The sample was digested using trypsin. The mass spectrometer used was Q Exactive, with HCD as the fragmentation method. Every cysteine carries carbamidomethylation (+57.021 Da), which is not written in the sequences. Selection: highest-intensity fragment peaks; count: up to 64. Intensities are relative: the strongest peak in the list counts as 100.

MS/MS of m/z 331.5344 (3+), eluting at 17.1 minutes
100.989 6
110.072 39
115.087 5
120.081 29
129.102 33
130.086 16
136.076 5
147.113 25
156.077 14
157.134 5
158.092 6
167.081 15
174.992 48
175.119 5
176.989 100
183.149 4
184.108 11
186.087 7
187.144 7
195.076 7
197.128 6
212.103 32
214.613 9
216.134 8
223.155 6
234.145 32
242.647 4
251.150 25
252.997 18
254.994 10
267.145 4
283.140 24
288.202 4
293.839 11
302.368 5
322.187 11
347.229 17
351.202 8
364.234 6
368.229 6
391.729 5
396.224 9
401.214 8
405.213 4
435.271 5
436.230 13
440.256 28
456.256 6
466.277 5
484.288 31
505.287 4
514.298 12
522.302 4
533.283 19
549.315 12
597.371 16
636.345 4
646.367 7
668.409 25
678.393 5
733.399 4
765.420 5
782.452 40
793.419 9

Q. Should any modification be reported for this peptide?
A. None.

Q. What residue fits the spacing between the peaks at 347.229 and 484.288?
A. It works out to 137.059, which fits histidine (H) (residue mass 137.059).

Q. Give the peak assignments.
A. 110.072 is H immonium | 129.102 is y(1)-H2O | 130.086 is y(1)-NH3 | 147.113 is y(1) | 183.149 is a(2) | 216.134 is y(2)-H2O | 234.145 is y(2) | 242.647 is y(4)^2+ | 283.140 is internal PNA | 293.839 is y(8)^3+ | 322.187 is internal AIH | 347.229 is y(3) | 364.234 is internal IHL | 368.229 is a(4) | 391.729 is y(7)^2+ | 396.224 is b(4) | 435.271 is internal AIHL | 436.230 is internal NAIH | 440.256 is y(8)^2+ | 466.277 is y(4)-H2O | 484.288 is y(4) | 533.283 is internal PNAIH | 597.371 is y(5) | 646.367 is b(6) | 668.409 is y(6) | 765.420 is y(7)-NH3 | 782.452 is y(7)

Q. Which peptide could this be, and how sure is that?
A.
1) IPNAIHLSK	99%